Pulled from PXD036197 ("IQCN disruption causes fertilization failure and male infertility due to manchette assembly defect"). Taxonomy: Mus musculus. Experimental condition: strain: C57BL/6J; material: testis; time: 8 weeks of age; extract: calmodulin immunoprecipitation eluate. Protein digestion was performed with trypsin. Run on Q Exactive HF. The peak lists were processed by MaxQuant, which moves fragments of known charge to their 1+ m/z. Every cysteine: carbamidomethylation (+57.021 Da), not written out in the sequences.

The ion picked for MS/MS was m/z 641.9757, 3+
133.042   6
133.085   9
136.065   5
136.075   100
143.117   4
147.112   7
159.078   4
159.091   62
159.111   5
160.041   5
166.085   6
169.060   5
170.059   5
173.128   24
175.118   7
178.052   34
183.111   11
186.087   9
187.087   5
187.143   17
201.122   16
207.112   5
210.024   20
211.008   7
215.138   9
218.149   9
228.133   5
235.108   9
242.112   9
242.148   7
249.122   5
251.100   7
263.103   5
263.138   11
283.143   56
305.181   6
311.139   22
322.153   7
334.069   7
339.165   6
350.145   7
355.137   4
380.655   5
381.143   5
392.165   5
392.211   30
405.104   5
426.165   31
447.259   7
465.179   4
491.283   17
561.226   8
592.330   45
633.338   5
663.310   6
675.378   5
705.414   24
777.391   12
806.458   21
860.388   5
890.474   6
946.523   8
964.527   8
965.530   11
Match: YFDYWGQGTTITVSSAK
Reliability: about even, 50%
Competing matches: YFDYWGQGTTLTVSSAK (about even, 50%)
Measured neutral mass: 1922.905 Da
Peak annotations for the leading candidate:
- immonium Y, 136.075
- y1+, 147.112
- int. GT, 159.078
- immonium W, 159.091
- int. GQ, 186.087
- int. TI-CO, 187.143
- y2-NH3+, 201.122
- int. TI, 215.138
- y2+, 218.149
- int. FD-CO, 235.108
- int. FD, 263.103
- a2+, 283.143
- y3+, 305.181
- b2+, 311.139
- y4+, 392.211
- b3+, 426.165
- int. DYW, 465.179
- y5+, 491.283
- y6+, 592.330
- y7+, 705.414
- y8+, 806.458
- y9-NH3+, 890.474
- y10-H2O+, 946.523
- y10+, 964.527